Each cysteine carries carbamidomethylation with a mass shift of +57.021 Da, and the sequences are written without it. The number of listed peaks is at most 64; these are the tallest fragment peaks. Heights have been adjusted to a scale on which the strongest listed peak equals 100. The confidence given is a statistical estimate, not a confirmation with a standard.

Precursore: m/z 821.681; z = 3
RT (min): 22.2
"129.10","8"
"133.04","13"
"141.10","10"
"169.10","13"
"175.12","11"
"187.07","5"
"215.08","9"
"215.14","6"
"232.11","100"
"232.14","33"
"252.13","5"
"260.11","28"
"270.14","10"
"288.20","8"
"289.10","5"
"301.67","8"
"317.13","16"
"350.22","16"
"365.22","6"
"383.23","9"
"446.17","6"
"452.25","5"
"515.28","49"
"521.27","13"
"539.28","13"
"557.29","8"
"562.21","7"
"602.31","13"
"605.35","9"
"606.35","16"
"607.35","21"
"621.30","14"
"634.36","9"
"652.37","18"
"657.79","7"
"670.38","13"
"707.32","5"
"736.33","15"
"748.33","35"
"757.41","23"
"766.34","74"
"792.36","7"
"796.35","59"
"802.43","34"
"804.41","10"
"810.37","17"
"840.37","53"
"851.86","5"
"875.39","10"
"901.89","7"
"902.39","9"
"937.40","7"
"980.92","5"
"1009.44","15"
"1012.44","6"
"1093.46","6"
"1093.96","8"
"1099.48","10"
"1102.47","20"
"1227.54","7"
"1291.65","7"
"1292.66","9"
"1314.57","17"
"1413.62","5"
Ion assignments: none made
Peptide call: no reliable match

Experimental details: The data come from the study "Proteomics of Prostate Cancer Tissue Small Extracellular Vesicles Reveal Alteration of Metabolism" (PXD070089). The sample was taken from Mus musculus. sEVs isolated by ultracentrifugation with an iodixanol cushion; urea lysis, reduction and alkylation, acetone precipitation, trypsin digestion, C18 desalting; label-free LC-MS/MS on a Q Exactive HF. Recorded for this sample: material: prostate tissue small extracellular vesicles; extract: ultracentrifugation with iodixanol density cushion. Proteolysis: trypsin. Spectra were acquired by HCD fragmentation; the instrument was Q Exactive HF.